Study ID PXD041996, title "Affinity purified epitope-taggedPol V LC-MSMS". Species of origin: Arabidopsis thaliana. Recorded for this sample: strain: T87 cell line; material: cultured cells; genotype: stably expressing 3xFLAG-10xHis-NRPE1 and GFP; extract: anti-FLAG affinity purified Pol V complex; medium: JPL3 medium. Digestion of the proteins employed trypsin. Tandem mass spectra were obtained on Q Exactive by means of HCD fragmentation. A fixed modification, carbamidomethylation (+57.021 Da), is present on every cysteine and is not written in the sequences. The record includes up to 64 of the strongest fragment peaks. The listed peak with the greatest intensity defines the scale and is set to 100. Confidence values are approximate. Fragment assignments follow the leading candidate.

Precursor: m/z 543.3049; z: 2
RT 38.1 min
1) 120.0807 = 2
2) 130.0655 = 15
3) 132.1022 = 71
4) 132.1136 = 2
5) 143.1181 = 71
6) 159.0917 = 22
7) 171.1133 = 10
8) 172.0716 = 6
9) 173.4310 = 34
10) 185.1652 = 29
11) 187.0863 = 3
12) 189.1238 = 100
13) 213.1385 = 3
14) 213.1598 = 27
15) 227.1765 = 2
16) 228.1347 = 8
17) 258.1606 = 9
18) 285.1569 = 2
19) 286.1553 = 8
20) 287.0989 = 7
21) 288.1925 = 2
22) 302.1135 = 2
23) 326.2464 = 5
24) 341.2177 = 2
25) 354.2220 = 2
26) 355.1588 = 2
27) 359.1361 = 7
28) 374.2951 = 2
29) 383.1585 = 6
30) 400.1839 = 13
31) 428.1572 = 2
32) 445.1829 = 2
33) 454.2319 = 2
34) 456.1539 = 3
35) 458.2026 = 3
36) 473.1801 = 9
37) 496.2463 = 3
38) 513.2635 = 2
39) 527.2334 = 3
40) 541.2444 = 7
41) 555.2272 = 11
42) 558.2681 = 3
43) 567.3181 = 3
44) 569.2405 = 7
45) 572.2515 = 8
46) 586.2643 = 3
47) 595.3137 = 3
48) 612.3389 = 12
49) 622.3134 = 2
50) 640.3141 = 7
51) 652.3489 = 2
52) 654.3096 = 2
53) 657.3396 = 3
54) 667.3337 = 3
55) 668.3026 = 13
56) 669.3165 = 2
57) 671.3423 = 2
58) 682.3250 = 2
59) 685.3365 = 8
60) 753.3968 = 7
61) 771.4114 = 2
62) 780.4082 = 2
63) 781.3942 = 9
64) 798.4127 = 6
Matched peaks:
ion	m/z
y1	132.1022
y2	189.1238
y3	288.1925
b2	213.1598
b3	326.2464
b6	612.3389
b7	798.4127
y2-H2O	171.1133
b6-NH3	595.3137
b7-H2O	780.4082
b7-NH3	781.3942
a2	185.1652
int NG	172.0716
int LL	227.1765
int LN	228.1347
int WV-CO	258.1606
int LNG	285.1569
int WV	286.1553
int NGD	287.0989
int DW	302.1135
int LLN	341.2177
int GDW	359.1361
int LNGD	400.1839
int GDWV	458.2026
int NGDW	473.1801
W immonium	159.0917
Peptide: VLLNGDWVGL, probability 99%
Modifications: none | Backbone bonds with an ion: 6 of 9 | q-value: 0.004 | Neutral mass: 1084.595 Da